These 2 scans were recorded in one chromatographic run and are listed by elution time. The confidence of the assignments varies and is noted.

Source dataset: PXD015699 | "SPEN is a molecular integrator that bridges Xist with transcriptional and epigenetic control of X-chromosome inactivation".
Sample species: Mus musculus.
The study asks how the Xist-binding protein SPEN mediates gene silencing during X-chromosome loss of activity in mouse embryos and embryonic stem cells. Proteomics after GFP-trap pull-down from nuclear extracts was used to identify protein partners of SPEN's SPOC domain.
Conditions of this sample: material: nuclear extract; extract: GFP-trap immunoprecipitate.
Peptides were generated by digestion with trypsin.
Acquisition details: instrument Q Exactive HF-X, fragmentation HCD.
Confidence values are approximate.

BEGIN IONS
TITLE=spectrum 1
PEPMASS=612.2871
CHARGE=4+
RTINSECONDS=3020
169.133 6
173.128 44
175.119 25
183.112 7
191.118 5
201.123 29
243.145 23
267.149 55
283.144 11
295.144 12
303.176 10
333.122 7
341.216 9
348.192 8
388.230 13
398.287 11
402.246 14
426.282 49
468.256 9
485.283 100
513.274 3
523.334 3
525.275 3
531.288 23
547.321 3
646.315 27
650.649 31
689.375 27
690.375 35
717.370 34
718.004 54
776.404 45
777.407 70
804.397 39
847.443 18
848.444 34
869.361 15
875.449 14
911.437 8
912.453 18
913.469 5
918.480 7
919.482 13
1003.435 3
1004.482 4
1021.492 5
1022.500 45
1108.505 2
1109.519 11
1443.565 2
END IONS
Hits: no peptide assigned
Precursor neutral mass: 2445.119 Da

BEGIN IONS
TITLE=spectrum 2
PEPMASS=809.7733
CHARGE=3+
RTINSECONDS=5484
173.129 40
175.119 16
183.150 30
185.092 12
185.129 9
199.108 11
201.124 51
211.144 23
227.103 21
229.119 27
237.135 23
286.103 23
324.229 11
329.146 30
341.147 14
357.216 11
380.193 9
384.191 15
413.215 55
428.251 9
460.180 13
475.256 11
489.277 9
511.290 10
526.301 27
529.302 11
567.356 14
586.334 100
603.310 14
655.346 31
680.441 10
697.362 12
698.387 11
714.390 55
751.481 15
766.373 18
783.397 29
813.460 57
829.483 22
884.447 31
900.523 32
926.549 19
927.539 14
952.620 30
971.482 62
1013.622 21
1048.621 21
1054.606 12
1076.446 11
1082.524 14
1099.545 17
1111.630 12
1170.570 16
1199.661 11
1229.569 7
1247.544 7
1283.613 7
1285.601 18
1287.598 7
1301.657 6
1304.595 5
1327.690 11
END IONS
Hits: {"LDKQSNNASLETLLALLQAEGAK": "90%"}
Chemical formula: C104H179N29O37 | Explained intensity: 14% | From protein: Vacuolar protein sorting-associated protein 37B (Vps37b, Q8R0J7) | Protein's organism: Mus musculus | Precursor neutral mass: 2426.298 Da
Assigned peaks: {"201.124": "a2", "900.523": "y9", "229.119": "b2", "829.483": "y8", "603.310": "y6", "698.387": "y7-H2O", "357.216": "b3", "475.256": "y5", "1301.657": "b12"}